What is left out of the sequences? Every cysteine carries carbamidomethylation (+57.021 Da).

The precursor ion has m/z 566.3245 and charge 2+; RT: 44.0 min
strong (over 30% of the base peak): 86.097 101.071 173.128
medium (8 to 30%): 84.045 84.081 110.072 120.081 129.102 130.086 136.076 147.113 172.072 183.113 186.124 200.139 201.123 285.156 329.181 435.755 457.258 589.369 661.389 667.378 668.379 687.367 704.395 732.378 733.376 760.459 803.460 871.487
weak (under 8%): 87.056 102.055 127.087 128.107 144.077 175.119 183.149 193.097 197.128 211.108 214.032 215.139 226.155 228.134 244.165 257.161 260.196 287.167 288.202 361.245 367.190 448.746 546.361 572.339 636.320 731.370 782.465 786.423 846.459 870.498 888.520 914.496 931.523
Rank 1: SIQVDGK[Carbamyl]TIK (90%)
Mods: carbamylation on K7
Elemental formula: C48H86N14O17
Intensity explained: 59%
Bond coverage: 7 of 9
Source protein: Ras-related protein Rab-11A (DPMN_038394, A0A9D4MGM6)
Protein positions: 52-61
Organism: Dreissena polymorpha
Observed mass: 1130.634 Da
Stretches of unproven order: S1-I2, G6-K7
Fragment ions: y1 (147.113), y2 (260.196), y3 (361.245), y5 (589.369), y6 (704.395), y7 (803.460), y8 (931.523), b2 (201.123), b3 (329.181), y1-H2O (129.102), y1-NH3 (130.086), y5-NH3 (572.339), y6-NH3 (687.367), y8-NH3 (914.496), y8-H2O²⁺ (457.258), b2-H2O (183.113), a2 (173.128), internal TI-H2O (197.128), internal QV-CO (200.139), internal TI (215.139), internal QV (228.134), imm(Q-NH3) (84.045), imm(K-NH3) (84.081), imm(L/I) (86.097), imm(Q) (101.071)

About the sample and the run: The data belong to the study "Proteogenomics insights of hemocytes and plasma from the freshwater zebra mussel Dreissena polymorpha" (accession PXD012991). The biological material was derived from Dreissena polymorpha. The protease used was trypsin. The measurements were made on Q Exactive.